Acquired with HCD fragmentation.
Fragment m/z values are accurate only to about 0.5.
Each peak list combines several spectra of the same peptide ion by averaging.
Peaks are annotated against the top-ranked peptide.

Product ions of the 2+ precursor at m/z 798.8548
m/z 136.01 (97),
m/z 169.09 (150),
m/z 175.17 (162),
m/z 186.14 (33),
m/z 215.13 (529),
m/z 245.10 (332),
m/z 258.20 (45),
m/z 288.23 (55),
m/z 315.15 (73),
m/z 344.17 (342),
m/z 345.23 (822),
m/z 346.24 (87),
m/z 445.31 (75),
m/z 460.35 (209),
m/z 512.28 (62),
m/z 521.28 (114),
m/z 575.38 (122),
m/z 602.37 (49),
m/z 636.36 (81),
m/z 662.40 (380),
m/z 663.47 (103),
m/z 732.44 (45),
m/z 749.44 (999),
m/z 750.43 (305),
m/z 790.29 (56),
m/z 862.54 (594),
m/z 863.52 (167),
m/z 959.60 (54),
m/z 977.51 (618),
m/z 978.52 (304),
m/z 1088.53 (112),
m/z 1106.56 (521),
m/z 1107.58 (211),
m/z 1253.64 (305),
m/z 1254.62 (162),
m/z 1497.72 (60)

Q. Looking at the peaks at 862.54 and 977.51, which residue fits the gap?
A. Gap 114.97: aspartate (D), residue mass 115.03.

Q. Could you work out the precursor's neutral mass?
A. 1595.695 Da, found by subtracting 1.00728 from the m/z and multiplying the difference by 2.

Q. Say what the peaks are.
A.
* 175.17 = y1
* 215.13 = b2
* 344.17 = b3
* 345.23 = y3
* 460.35 = y4
* 575.38 = y5
* 602.37 = b5-H2O
* 662.40 = y6
* 663.47 = y6 isotope
* 732.44 = y7-NH3
* 749.44 = y7
* 750.43 = y7 isotope
* 862.54 = y8
* 863.52 = y8 isotope
* 959.60 = y9-H2O
* 977.51 = y9
* 978.52 = y9 isotope
* 1088.53 = y10-H2O
* 1106.56 = y10
* 1107.58 = y10 isotope
* 1253.64 = y11
* 1254.62 = y11 isotope
* 1497.72 = y13

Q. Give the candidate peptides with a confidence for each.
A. VDEFEDLSSDDIGR
Chance of being right: 0.99
Other candidates: none close